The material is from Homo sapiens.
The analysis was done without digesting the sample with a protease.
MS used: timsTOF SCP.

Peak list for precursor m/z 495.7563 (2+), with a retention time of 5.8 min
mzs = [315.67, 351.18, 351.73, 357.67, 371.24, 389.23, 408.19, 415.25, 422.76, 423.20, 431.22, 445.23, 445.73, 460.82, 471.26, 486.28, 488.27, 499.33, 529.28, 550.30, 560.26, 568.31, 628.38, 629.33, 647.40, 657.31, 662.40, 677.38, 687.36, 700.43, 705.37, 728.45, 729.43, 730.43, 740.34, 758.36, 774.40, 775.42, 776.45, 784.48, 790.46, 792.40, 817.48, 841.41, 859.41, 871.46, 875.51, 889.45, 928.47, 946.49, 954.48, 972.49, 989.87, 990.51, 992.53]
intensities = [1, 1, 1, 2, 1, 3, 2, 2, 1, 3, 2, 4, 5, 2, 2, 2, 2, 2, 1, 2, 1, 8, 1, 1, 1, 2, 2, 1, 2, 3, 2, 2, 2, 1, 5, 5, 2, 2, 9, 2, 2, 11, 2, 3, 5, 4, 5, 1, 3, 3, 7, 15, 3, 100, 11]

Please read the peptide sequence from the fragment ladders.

In neutral form, the 2+ precursor at m/z 495.7563 has a mass of 989.498 Da.

Start at 19.018 (water plus a proton) and follow the y series from the C-terminus:
y ion 471.26: +452.24 = a gap, left open
y ion 568.31: +97.05 = P
y ion 705.37: +137.06 = H
y ion 792.40: +87.03 = S
y ion 889.45: +97.05 = P
End of the y ladder to MH+: 101.06 = T

b ladder as read from the N-terminus, with a proton (1.007) as the base:
b ion 423.20: +422.19 = a gap, left open
b ion 657.31: +234.11 = a gap that fits A + Y, or F + S, or H + P (order open)
b ion 758.36: +101.05 = T
b ion 859.41: +101.05 = T
MH+ - H2O - last b ion: 113.08 = L/I

The complement of y 471.26 lies 137.06 from b 657.31: H

Matched to TPSHPHTTL, 989.493 Da calc. The masses do not tell L from I, so that choice is not read from the ladders.

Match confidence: confident, 99%
Labelled peaks:
ion	m/z
b4	423.20
y8++	445.23
y4	471.26
y5-H2O	550.30
y5	568.31
b6	657.31
y6-H2O	687.36
y6	705.37
b7-H2O	740.34
b7	758.36
y7-H2O	774.40
y7	792.40
b8-H2O	841.41
b8	859.41
y8-H2O	871.46
y8	889.45
parent	990.51